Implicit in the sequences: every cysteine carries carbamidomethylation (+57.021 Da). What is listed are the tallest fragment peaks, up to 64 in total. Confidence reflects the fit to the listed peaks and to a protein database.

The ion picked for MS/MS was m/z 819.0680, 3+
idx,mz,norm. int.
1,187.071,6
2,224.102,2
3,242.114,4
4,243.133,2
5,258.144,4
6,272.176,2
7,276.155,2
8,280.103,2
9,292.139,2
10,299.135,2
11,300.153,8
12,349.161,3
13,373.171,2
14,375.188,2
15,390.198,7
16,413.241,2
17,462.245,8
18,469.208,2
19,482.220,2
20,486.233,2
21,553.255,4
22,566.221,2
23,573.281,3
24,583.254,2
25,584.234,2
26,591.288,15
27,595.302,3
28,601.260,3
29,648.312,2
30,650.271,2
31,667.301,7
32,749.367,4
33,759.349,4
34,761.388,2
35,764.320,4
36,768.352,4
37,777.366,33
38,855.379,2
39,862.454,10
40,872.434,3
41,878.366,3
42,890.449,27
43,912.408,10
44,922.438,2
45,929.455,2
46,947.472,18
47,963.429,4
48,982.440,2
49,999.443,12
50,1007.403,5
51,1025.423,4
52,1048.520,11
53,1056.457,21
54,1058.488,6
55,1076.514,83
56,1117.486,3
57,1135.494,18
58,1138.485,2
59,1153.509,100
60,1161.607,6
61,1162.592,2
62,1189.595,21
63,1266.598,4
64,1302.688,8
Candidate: PGHGLEWIGEILPGSGSTNYNEK
Est. probability: 0.99
Other possibilities: none
Molecular formula: C109H163N29O36
Mass error: +0.3 ppm
Share of listed intensity explained: 90%
Backbone bonds with an ion: 19 of 22
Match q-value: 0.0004
Neutral mass: 2454.182 Da
Residues whose order the peaks leave open: P1-H3, E22-K23
Matched peaks:
- 1153.509: y11
- 1076.514: b10
- 777.366: b7
- 890.449: b8
- 1189.595: b11
- 1056.457: y10
- 947.472: b9
- 1135.494: y11-H2O
- 591.288: b6
- 999.443: y9
- 1048.520: a10
- 912.408: y8
- 862.454: a8
- 462.245: b5
- 300.153: int GLE
- 1302.688: b12
- 667.301: y5
- 390.198: y3
- 187.071: int GE
- 1161.607: a11
- 768.352: y6
- 553.255: y4
- 258.144: y2-H2O
- 749.367: a7
- 1266.598: y12
- 759.349: b7-H2O
- 242.114: int PGS
- 872.434: b8-H2O
- 595.302: b11++
- 573.281: b6-H2O
- 349.161: b4
- 486.233: int GLEW
- 243.133: int LE
- 855.379: y7
- 299.135: int PGSG
- 292.139: b3
- 224.102: int PGS-H2O
- 276.155: y2
- 413.241: int IGEI
- 373.171: y3-NH3
- 929.455: b9-H2O
- 650.271: y5-NH3

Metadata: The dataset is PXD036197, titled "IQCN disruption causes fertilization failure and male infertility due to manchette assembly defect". The biological material was derived from Mus musculus. Recorded for this sample: strain: C57BL/6J; material: testis; time: 8 weeks of age; extract: calmodulin immunoprecipitation eluate. The enzyme used for digestion was trypsin. These spectra were measured on Q Exactive HF. The software merged each recognised isotope cluster into one peak at charge 1.